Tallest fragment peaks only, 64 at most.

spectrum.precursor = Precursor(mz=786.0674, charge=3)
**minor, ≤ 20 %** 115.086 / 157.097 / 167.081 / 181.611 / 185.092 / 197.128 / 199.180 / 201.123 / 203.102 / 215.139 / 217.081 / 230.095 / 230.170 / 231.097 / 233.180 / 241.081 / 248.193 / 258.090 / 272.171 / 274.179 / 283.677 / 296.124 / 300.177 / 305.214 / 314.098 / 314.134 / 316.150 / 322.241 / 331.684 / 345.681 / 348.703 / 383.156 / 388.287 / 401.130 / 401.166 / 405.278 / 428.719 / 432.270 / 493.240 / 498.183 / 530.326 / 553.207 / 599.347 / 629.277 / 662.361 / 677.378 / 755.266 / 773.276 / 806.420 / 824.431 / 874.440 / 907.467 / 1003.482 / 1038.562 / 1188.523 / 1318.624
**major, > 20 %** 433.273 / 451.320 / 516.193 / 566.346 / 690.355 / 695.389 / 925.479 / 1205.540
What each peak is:
451.320: y1 +K[TMTpro]
566.346: y2 +D
283.677: y2++
695.389: y3 +E
824.431: y4 +E
925.479: y5 +T
1038.562: y6 +I
433.273: b1 +[TMTpro]-Q
530.326: b2 +P
690.355: b3 +C[Carbamidomethyl]
874.440: b5 +PS
1003.482: b6 +E
1205.540: b8 +SD
1318.624: b9 +I
677.378: y3-H2O
806.420: y4-H2O
907.467: y5-H2O
1188.523: b8-NH3
405.278: a1
662.361: a3
157.097: int. PS-CO
167.081: int. PS-H2O
185.092: int. PS
197.128: int. IT-H2O
203.102: int. TE-CO
215.139: int. IT
217.081: int. SE
230.095: int. PC[Carbamidomethyl]-CO
231.097: int. TE
258.090: int. PC[Carbamidomethyl]
296.124: int. PSE-H2O
314.134: int. PSE
316.150: int. SDI
401.166: int. PSES
516.193: int. PSESD
629.277: int. PSESDI
305.214: cleaved tag
Match: [TMTpro]-QPC[Carbamidomethyl]PSESDIITEEDK[TMTpro]
How sure: near certain, 99%
Elemental formula: C87[13C]14H164N20[15N]4O37S | Monoisotopic mass: 2355.1761 Da | Matched intensity: 79% | Bonds covered: 12 of 14 | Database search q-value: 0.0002 | Species: Homo sapiens | Order not fixed by the main ion series: P4-S5, S7-D8

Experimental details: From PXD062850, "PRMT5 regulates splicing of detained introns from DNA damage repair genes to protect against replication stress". In terms of species, the sample is from Homo sapiens. Recorded for this sample: material: Merkel cell carcinoma cells. Digestion enzyme: trypsin. Instrument used: Orbitrap Eclipse. Fragmentation used: HCD.